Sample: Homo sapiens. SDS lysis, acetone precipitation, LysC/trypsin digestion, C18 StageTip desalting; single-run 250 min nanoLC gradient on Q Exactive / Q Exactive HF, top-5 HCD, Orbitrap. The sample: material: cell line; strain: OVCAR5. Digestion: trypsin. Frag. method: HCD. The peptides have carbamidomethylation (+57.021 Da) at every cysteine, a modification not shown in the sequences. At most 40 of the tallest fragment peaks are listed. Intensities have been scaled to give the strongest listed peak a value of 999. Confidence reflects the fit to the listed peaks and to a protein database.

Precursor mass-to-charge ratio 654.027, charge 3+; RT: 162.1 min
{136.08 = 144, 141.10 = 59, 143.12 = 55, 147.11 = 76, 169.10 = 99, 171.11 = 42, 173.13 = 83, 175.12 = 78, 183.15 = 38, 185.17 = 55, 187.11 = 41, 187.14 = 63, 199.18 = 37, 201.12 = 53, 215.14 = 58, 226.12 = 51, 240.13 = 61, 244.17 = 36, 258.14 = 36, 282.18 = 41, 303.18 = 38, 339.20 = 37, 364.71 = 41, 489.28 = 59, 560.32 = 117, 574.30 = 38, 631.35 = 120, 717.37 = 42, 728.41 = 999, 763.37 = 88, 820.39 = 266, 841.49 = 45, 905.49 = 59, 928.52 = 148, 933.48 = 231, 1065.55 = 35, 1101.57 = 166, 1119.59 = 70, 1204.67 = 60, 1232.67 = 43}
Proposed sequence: ERNSYLGLVSLPAASVAGR (confident, 99%)
PTMs: none; Molecular formula: C85H142N26O27; Calculated monoisotopic mass: 1959.0538 Da; Share of listed intensity explained: 86%; Backbone bonds with an ion: 11 of 18; Protein's organism: Homo sapiens; Observed mass: 1959.059 Da; Order not fixed by the main ion series: E1-L6, S15-V16, A17-G18
What each peak is: {"y1": 175.12, "y3": 303.18, "y5": 489.28, "y6": 560.32, "y7": 631.35, "y8": 728.41, "y8^2": 364.71, "y9": 841.49, "y10": 928.52, "b6": 763.37, "b7": 820.39, "b8": 933.48, "b10": 1119.59, "b11": 1232.67, "b10-H2O": 1101.57, "a8": 905.49, "a11": 1204.67, "int(PA-CO)": 141.10, "int(LG-CO)": 143.12, "int(PA)": 169.10, "int(LG)": 171.11, "int(SL-CO)": 173.13, "int(VS)": 187.11, "int(SL)": 201.12, "int(PAA)": 240.13, "int(ASV)": 258.14, "int(LPA)": 282.18, "Imm-Y": 136.08}